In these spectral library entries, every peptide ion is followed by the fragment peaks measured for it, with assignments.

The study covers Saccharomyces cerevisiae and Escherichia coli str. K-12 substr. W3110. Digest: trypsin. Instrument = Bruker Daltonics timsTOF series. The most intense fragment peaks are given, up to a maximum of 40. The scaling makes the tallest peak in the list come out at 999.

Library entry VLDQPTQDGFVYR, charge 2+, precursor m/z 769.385
437.251 111 y3
456.252 102 b4
542.266 200
589.303 96
641.341 133 y5
646.268 64
654.840 81
656.287 64
688.333 76
737.368 90
756.372 109 y6
759.380 124
760.361 133
771.378 149
884.420 170 y7
899.372 67
965.491 98
985.474 88 y8
1053.488 64
1082.522 999 y9
1096.589 64
1097.595 79
1192.563 169 y10-H2O
1194.546 81
1245.546 96
1264.654 110
1290.591 120
1308.671 176
1323.631 136
1396.668 82
1408.757 195
1423.754 135
1432.725 128
1443.705 82
1473.722 93
1519.793 95
1523.777 145
1536.700 616
1539.674 275
1540.764 365
ID confidence: 99%